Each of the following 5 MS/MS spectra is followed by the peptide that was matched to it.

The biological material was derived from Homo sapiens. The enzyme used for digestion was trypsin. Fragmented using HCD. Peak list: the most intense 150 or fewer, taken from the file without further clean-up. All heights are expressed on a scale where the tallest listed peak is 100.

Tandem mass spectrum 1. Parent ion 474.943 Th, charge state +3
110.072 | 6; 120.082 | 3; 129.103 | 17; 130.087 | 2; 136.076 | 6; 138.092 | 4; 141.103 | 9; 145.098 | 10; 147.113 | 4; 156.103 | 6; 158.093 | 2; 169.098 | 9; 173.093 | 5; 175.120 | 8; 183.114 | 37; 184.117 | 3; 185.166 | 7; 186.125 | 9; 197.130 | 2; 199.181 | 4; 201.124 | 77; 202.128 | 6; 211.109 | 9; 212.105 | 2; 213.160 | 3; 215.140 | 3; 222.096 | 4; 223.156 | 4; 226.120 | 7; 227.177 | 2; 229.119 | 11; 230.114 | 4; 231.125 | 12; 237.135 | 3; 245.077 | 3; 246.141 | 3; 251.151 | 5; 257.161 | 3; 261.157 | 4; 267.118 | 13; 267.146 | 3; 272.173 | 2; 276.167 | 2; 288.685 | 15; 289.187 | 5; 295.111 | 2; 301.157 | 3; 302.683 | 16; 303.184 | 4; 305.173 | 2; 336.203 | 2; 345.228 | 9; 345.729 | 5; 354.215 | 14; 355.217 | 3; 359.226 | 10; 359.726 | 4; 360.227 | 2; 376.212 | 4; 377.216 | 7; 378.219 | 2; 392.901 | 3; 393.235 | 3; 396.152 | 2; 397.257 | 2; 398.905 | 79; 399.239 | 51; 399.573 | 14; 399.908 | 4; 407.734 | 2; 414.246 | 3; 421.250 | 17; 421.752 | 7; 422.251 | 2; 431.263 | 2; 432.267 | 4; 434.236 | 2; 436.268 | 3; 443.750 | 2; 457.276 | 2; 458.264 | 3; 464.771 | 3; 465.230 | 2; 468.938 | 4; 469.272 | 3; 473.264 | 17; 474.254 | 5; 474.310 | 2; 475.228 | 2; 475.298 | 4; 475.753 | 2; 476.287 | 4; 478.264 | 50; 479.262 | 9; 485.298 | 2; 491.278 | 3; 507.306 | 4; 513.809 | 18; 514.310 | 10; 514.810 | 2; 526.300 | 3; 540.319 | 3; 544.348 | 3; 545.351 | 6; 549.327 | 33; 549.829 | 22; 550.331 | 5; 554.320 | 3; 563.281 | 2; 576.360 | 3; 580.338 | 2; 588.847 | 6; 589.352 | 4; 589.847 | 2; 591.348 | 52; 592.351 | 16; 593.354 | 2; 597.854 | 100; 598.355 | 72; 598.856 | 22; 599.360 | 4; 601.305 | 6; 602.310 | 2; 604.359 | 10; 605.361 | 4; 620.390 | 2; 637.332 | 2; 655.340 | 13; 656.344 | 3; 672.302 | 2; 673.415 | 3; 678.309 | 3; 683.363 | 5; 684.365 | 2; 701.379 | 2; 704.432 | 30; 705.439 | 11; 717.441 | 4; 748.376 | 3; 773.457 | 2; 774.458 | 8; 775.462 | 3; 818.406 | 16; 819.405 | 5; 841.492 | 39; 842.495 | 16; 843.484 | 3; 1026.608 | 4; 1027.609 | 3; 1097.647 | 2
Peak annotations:
immonium H: 110.07
int PA-CO: 141.10
y1-NH3: 158.09
int PA: 169.10
y1: 175.12
int GK: 186.13
int VP: 197.13
int II-CO: 199.18
a2: 201.12
a2 iso1: 202.13
b2-H2O: 211.11
int IT: 215.14
int HI-CO: 223.16
int PAG: 226.12
int II: 227.18
b2: 229.12
y4-NH3^2: 231.13
int HI: 251.15
int AGK: 257.16
y2: 276.17
int PAGK: 354.22
int PAGK iso1: 355.22
y3: 377.22
y3 iso1: 378.22
y11^3: 398.91
y11^3 iso1: 399.24
y11^3 iso2: 399.57
y11^3 iso3: 399.91
b8-H2O^2: 407.73
y7^2: 421.25
y7^2 iso1: 421.75
y7^2 iso2: 422.25
int GKHI: 436.27
b9-NH3^2: 464.77
prec-H2O^3: 468.94
prec-H2O^3 iso1: 469.27
y4: 478.26
y4 iso1: 479.26
y8^2: 485.30
int PAGKH: 491.28
y9^2: 513.81
y9^2 iso1: 514.31
y9^2 iso2: 514.81
y10-H2O^2: 540.32
y10^2: 549.33
y10^2 iso1: 549.83
y10^2 iso2: 550.33
y11-H2O^2: 588.85
y11-H2O^2 iso1: 589.35
y5: 591.35
y5 iso1: 592.35
y5 iso2: 593.35
y11^2: 597.85
y11^2 iso1: 598.36
y11^2 iso2: 598.86
y11^2 iso3: 599.36
int PAGKHI: 604.36
int PAGKHI iso1: 605.36
b7-H2O: 701.38
y6: 704.43
y6 iso1: 705.44
y7: 841.49
y7 iso1: 842.50
y9: 1026.61
y9 iso1: 1027.61
y10: 1097.65
Peptide call: EVPAGKHIITTTR
Posterior probability: 0.99
PTMs: none | Chemical formula: C62H107N19O19 | Bonds covered: 11 of 12 | Order taken from the database: E1-V2

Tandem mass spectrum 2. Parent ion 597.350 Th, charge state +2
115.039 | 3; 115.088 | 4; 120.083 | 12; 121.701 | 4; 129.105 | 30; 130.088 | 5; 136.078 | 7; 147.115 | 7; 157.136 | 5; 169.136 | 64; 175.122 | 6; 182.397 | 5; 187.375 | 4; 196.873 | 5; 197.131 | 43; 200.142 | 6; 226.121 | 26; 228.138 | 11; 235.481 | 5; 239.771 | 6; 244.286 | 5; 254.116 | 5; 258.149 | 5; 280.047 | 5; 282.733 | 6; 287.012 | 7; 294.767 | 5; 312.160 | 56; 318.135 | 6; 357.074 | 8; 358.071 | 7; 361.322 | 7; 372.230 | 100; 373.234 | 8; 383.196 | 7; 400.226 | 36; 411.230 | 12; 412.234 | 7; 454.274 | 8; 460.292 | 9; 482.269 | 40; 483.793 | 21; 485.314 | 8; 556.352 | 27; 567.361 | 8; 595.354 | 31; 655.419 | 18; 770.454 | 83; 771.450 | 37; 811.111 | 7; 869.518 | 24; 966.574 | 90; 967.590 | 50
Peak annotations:
y1-H2O: 129.11
y1-NH3: 130.09
y1: 147.12
int PV-CO: 169.14
int PV: 197.13
a2: 200.14
int PQ: 226.12
b2: 228.14
y2-NH3: 258.15
int PVD: 312.16
y3: 372.23
y3 iso1: 373.23
int PVDV: 411.23
int PVDV iso1: 412.23
int PVDVA: 482.27
y9^2: 483.79
y4: 485.31
y5: 556.35
int PVDVAL: 595.35
y6: 655.42
y7: 770.45
y8: 869.52
y9: 966.57
Peptide call: (carb)-AIPVDVALPQK
Posterior probability: 0.99
PTMs: carbamylation on the N-terminus | Chemical formula: C54H92N14O16 | Bonds covered: 8 of 10 | Order taken from the database: A1-I2, P9-Q10

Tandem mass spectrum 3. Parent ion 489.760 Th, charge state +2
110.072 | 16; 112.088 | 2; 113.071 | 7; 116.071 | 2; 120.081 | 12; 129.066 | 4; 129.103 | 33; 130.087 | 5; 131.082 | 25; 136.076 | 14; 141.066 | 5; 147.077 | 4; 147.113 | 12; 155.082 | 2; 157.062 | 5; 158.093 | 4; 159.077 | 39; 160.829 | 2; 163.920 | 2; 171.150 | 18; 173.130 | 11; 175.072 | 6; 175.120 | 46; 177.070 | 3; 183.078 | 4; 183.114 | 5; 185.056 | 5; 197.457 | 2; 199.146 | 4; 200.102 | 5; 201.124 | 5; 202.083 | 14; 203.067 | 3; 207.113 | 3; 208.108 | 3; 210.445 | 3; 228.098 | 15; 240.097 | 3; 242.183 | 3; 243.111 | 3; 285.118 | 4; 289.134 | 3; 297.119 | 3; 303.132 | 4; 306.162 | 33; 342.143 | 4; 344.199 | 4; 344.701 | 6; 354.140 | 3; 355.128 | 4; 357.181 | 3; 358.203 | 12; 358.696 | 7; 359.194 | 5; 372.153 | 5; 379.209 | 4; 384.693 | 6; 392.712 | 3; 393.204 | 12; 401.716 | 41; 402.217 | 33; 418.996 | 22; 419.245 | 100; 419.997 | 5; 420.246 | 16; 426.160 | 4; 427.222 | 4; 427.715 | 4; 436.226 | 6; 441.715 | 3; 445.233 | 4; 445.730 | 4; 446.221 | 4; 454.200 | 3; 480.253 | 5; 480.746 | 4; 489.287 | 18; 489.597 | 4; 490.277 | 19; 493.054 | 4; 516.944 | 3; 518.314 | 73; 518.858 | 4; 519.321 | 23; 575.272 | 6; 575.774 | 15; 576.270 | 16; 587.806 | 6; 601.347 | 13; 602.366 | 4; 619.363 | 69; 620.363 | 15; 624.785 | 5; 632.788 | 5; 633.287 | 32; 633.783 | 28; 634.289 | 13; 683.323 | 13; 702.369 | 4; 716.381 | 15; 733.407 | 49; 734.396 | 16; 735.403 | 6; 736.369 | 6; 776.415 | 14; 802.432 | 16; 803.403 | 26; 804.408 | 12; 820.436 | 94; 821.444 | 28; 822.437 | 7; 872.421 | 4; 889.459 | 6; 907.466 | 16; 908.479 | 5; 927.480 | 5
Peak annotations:
immonium R-NH3: 112.09
a2: 131.08
b2-H2O: 141.07
int SS-CO: 147.08
int SS-H2O: 157.06
y1-NH3: 158.09
b2: 159.08
int TV-CO: 173.13
int SS: 175.07
y1: 175.12
int TV-H2O: 183.11
int TV: 201.12
int SN: 202.08
b3-H2O: 228.10
int SNT-H2O: 285.12
y2-NH3: 289.13
int SNT: 303.13
y2: 306.16
b4-H2O: 342.14
int VLM: 344.20
y6-H2O^2: 358.20
y6-NH3^2: 358.70
y7-H2O^2: 401.72
y7-H2O^2 iso1: 402.22
y3: 419.25
y3 iso1: 420.25
y8-H2O^2: 445.23
y8-NH3^2: 445.73
y4: 518.31
y4 iso1: 519.32
y5-H2O: 601.35
y5: 619.36
y5 iso1: 620.36
y6-NH3: 716.38
y6: 733.41
y7-H2O: 802.43
y7: 820.44
y7 iso1: 821.44
y8-H2O: 889.46
y8: 907.47
Peptide call: ASSNTVLMR
Posterior probability: 0.99
PTMs: none | Chemical formula: C39H71N13O14S | Bonds covered: 8 of 8 | Order taken from the database: none

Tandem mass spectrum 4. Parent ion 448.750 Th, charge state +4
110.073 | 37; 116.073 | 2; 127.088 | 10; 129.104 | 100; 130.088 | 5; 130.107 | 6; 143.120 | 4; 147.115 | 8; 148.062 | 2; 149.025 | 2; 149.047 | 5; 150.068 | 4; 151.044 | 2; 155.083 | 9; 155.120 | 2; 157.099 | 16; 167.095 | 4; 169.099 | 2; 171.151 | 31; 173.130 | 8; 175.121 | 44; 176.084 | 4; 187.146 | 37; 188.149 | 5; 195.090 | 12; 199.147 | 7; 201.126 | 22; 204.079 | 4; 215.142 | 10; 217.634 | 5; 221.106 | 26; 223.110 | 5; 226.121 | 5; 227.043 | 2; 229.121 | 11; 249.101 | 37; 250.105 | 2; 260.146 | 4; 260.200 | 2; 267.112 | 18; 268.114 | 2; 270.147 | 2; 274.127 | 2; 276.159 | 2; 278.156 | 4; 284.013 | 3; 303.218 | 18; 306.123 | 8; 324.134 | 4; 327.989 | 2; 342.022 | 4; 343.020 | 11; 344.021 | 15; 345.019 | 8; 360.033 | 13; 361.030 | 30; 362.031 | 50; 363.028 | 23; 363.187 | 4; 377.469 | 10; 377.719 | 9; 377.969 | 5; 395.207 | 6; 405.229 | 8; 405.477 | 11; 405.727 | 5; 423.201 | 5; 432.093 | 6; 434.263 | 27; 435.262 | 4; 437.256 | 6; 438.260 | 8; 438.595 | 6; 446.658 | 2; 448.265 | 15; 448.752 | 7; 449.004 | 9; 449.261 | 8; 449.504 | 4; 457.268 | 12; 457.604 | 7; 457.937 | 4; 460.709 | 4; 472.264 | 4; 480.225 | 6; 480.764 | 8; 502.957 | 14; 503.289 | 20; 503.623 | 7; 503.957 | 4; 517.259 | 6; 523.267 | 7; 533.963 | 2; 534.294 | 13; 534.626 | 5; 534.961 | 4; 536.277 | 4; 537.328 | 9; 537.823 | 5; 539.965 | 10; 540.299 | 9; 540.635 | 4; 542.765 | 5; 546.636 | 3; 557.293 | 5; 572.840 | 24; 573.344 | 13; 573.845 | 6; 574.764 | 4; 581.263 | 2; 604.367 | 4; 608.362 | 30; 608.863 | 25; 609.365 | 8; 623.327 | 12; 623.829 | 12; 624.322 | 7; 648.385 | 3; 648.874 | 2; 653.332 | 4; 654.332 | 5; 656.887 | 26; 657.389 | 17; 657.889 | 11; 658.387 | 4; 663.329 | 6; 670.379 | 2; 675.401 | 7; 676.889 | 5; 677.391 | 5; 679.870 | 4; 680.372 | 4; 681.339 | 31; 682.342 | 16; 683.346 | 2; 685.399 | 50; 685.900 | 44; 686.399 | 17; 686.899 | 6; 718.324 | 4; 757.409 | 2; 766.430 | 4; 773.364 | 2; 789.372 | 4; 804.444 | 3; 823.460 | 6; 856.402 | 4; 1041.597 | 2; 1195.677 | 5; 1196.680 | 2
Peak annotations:
immonium H: 110.07
int GP-CO: 127.09
a2: 129.10
a2 iso1: 130.11
int GP: 155.08
b2: 157.10
int HG-CO: 167.10
int PA: 169.10
y1: 175.12
int HG: 195.09
int VE-CO: 201.13
y3^2: 217.63
int GPA: 226.12
int VE: 229.12
int EH-H2O: 249.10
int EH-H2O iso1: 250.11
int MK: 260.15
int EH: 267.11
int EH iso1: 268.11
y2: 303.22
int EHG-H2O: 306.12
int EHG: 324.13
y14^4: 377.47
y14^4 iso1: 377.72
y14^4 iso2: 377.97
a4: 395.21
b4: 423.20
y3: 434.26
y3 iso1: 435.26
y12^3: 438.26
y12^3 iso1: 438.60
prec^4: 448.75
prec^4 iso1: 449.00
y13^3: 457.27
y13^3 iso1: 457.60
y13^3 iso2: 457.94
y8-NH3^2: 472.26
b5: 480.23
y14^3: 502.96
y14^3 iso1: 503.29
y14^3 iso2: 503.62
y14^3 iso3: 503.96
y9^2: 537.33
b16^3: 539.97
b16^3 iso1: 540.30
b16^3 iso2: 540.64
y10^2: 572.84
y10^2 iso1: 573.34
y10^2 iso2: 573.85
y5: 604.37
y11^2: 608.36
y11^2 iso1: 608.86
y11^2 iso2: 609.37
b13^2: 623.33
b13^2 iso1: 623.83
y12^2: 656.89
y12^2 iso1: 657.39
y12^2 iso2: 657.89
y12^2 iso3: 658.39
y6: 675.40
y13-NH3^2: 676.89
y13-NH3^2 iso1: 677.39
b14^2: 679.87
b14^2 iso1: 680.37
y13^2: 685.40
y13^2 iso1: 685.90
y13^2 iso2: 686.40
y13^2 iso3: 686.90
y7: 804.44
Peptide call: GVEHGPAAIREAGLMKR
Posterior probability: 0.99
PTMs: none | Chemical formula: C76H130N26O22S | Bonds covered: 14 of 16 | Order taken from the database: G1-V2, I9-R10

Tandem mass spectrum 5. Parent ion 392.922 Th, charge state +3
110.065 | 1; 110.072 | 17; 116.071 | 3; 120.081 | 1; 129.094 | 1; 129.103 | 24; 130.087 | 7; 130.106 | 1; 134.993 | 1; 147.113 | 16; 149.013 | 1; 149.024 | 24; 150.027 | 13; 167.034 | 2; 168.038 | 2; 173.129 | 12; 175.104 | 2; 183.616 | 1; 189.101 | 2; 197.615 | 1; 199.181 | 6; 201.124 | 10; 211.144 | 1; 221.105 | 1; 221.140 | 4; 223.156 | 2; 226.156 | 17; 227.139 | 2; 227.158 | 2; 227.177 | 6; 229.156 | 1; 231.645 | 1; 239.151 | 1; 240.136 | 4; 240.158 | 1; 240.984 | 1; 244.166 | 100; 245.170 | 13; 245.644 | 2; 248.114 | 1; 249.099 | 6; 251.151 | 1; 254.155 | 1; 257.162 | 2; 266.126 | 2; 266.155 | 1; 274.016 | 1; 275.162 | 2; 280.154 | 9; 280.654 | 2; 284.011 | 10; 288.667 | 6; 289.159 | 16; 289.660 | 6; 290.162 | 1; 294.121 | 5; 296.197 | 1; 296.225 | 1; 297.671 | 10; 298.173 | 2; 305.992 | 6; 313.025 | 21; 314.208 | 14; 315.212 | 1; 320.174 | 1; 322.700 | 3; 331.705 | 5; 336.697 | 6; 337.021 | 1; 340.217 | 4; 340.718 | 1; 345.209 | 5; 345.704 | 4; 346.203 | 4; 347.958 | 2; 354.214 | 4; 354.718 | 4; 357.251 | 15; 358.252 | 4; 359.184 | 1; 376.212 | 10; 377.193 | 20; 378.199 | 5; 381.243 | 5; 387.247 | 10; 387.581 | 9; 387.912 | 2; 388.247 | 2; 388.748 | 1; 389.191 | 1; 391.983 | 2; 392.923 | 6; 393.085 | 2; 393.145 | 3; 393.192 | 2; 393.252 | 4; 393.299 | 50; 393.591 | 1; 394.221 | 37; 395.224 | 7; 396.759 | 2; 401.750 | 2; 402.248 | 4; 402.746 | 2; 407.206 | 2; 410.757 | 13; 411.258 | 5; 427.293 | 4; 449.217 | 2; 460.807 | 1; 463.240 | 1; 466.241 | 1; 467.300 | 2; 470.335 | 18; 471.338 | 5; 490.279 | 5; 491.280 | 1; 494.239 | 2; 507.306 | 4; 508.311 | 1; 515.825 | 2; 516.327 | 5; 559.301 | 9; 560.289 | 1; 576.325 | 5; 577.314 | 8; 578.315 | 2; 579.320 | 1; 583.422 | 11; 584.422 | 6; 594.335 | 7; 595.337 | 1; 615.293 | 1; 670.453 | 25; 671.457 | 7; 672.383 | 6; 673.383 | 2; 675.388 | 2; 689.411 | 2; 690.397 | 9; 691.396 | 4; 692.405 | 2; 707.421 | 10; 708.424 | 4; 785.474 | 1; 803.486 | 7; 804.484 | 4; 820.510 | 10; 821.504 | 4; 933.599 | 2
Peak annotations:
immonium H: 110.07
b2-H2O^2: 120.08
y1-H2O: 129.10
y1-NH3: 130.09
y1-H2O iso1: 130.11
y1: 147.11
int IS-CO: 173.13
b3-NH3^2: 189.10
b3^2: 197.62
int IL-CO: 199.18
int IS: 201.12
int LP: 211.14
int HI-CO: 223.16
y2-H2O: 226.16
y2-NH3: 227.14
y2-H2O iso1: 227.16
int IL: 227.18
b2-H2O: 239.15
b2-NH3: 240.14
y2: 244.17
y2 iso1: 245.17
b4-NH3^2: 245.64
int HI: 251.15
b4^2: 254.16
b2: 257.16
int QH: 266.13
b5-H2O^2: 288.67
b5-NH3^2: 289.16
b5-NH3^2 iso1: 289.66
b5-NH3^2 iso2: 290.16
int ISI-H2O: 296.20
b5^2: 297.67
b5^2 iso1: 298.17
int ISI: 314.21
int ISI iso1: 315.21
b6-H2O^2: 345.21
b6-NH3^2: 345.70
b6^2: 354.21
b6^2 iso1: 354.72
y3: 357.25
y3 iso1: 358.25
b3-H2O: 376.21
b3-NH3: 377.19
b3-NH3 iso1: 378.20
prec-NH3^3: 387.25
prec-NH3^3 iso1: 387.58
prec-NH3^3 iso2: 387.91
prec-NH3^3 iso3: 388.25
prec^3: 392.92
b7-H2O^2: 401.75
b7-NH3^2: 402.25
b7-NH3^2 iso1: 402.75
b7^2: 410.76
b7^2 iso1: 411.26
int ISIL: 427.29
y8^2: 460.81
int QHIS: 466.24
b8^2: 467.30
y4: 470.34
y4 iso1: 471.34
b4-NH3: 490.28
b4-NH3 iso1: 491.28
b4: 507.31
b4 iso1: 508.31
b9^2: 515.83
b5-H2O: 576.33
b5-NH3: 577.31
b5-NH3 iso1: 578.32
b5-NH3 iso2: 579.32
y5: 583.42
y5 iso1: 584.42
b5: 594.34
b5 iso1: 595.34
y6: 670.45
y6 iso1: 671.46
b6-H2O: 689.41
b6-NH3: 690.40
b6-NH3 iso1: 691.40
b6-NH3 iso2: 692.41
b6: 707.42
b6 iso1: 708.42
b7-NH3: 803.49
b7-NH3 iso1: 804.48
b7: 820.51
b8: 933.60
Peptide call: KQHISILLPK
Posterior probability: 0.99
PTMs: none | Chemical formula: C55H97N15O13 | Bonds covered: 8 of 9 | Order taken from the database: K1-Q2